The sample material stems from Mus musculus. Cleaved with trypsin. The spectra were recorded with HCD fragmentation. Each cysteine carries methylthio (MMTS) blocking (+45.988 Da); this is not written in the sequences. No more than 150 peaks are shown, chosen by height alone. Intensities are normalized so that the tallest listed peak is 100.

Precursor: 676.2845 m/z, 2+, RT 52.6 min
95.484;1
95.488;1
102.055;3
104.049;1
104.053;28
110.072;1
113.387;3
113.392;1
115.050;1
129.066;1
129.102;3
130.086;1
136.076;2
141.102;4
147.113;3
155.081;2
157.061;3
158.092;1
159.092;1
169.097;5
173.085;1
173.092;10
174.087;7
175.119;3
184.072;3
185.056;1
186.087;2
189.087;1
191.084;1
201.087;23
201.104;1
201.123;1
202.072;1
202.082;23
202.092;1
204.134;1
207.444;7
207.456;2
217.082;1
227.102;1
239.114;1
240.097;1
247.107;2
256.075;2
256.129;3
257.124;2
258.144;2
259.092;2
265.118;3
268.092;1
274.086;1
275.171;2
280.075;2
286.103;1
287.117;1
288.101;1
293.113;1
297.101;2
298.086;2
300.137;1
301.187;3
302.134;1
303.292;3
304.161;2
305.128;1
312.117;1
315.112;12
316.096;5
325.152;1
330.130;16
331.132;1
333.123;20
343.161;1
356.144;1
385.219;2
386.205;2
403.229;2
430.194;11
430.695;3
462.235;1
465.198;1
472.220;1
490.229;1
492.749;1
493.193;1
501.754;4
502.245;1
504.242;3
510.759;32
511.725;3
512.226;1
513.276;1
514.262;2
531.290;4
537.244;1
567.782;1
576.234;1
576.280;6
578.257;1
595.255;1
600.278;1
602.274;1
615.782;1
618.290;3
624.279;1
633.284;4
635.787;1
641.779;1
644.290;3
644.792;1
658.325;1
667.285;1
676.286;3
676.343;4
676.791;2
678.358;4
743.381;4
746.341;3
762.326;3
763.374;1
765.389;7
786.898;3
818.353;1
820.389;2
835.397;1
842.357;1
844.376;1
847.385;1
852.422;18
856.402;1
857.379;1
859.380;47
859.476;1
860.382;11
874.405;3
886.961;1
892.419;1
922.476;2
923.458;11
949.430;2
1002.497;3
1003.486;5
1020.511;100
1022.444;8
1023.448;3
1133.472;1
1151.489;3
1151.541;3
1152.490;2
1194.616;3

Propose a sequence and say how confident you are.
AEEYPEEAEER
Estimated probability: 0.99

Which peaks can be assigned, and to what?
102.055: Imm-E, 136.076: Imm-Y, 158.092: y1-NH3, 173.092: a2, 175.119: y1, 201.087: b2, 302.134: a3, 304.161: y2, 312.117: b3-H2O, 330.130: b3, 331.132: b3 iso1, 356.144: internal PEE, 430.194: y7++, 430.695: y7++ iso1, 465.198: a4, 493.193: b4, 504.242: y4, 511.725: y8++, 512.226: y8++ iso1, 633.284: y5, 667.285: parent-H2O++, 676.286: parent++, 676.791: parent++ iso1, 762.326: y6, 842.357: y7-NH3, 859.380: y7, 860.382: y7 iso1, 1022.444: y8, 1023.448: y8 iso1, 1133.472: y9-H2O, 1151.489: y9, 1152.490: y9 iso1